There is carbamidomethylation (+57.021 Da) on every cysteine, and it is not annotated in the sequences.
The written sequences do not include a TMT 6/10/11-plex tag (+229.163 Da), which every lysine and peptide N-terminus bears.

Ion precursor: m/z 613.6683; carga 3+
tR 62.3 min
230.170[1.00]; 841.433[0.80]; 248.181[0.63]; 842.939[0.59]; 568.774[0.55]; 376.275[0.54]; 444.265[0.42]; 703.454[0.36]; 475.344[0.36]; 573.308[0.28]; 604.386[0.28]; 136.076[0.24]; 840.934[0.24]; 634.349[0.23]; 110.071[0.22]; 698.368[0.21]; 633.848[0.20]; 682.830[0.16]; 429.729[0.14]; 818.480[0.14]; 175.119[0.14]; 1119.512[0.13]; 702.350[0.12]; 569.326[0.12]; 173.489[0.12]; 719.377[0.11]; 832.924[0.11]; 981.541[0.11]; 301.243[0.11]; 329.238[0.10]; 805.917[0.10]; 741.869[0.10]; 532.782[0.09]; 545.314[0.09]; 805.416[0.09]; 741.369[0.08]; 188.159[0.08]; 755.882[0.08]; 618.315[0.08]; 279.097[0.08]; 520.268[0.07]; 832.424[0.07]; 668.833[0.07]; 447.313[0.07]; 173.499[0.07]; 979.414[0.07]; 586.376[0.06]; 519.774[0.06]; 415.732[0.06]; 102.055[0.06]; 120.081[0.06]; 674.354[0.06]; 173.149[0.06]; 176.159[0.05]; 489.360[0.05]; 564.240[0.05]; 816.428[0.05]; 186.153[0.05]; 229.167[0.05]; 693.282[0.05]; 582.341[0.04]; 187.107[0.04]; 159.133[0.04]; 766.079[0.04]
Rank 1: VDEERYDVEVK
Conf.: 99%
Error: +0.2 ppm | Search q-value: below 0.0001 | Measured neutral mass: 1837.983 Da | Order not shown by the fragments: none
Marked peaks:
230.170[1.00] cleaved tag; 841.433[0.80] b5-NH3; 248.181[0.63] ?; 842.939[0.59] ?; 568.774[0.55] b7++; 376.275[0.54] y1; 444.265[0.42] b2; 703.454[0.36] y4; 475.344[0.36] y2; 573.308[0.28] b3; 604.386[0.28] y3; 136.076[0.24] imm Y; 840.934[0.24] ?; 634.349[0.23] y8++ M+1; 110.071[0.22] ?; 698.368[0.21] y9++; 633.848[0.20] y8++; 682.830[0.16] b9++; 429.729[0.14] b5++; 818.480[0.14] y5; 175.119[0.14] ?; 1119.512[0.13] b7-NH3; 702.350[0.12] b4; 569.326[0.12] y7++; 173.489[0.12] ?; 719.377[0.11] ?; 832.924[0.11] ?; 981.541[0.11] y6; 301.243[0.11] a1; 329.238[0.10] b1; 805.917[0.10] ?; 741.869[0.10] ?; 532.782[0.09] ?; 545.314[0.09] a3; 805.416[0.09] ?; 741.369[0.08] ?; 188.159[0.08] ?; 755.882[0.08] y10++; 618.315[0.08] ?; 279.097[0.08] internal-YD; 520.268[0.07] ?; 832.424[0.07] ?; 668.833[0.07] ?; 447.313[0.07] ?; 173.499[0.07] ?; 979.414[0.07] ?; 586.376[0.06] y3-H2O; 519.774[0.06] ?; 415.732[0.06] ?; 102.055[0.06] imm E; 120.081[0.06] ?; 674.354[0.06] a4; 173.149[0.06] ?; 176.159[0.05] ?; 489.360[0.05] ?; 564.240[0.05] internal-ERYD; 816.428[0.05] ?; 186.153[0.05] ?; 229.167[0.05] ?; 693.282[0.05] ?; 582.341[0.04] ?; 187.107[0.04] ?; 159.133[0.04] ?; 766.079[0.04] ?

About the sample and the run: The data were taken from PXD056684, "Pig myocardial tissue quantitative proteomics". The sample was obtained from Sus scrofa domesticus. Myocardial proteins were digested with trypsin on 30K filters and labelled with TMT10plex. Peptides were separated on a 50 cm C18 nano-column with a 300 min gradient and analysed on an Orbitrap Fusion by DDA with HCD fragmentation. Sample conditions: strain: Large White; material: myocardial tissue. For digestion, trypsin was used. Setup: Orbitrap Fusion, HCD.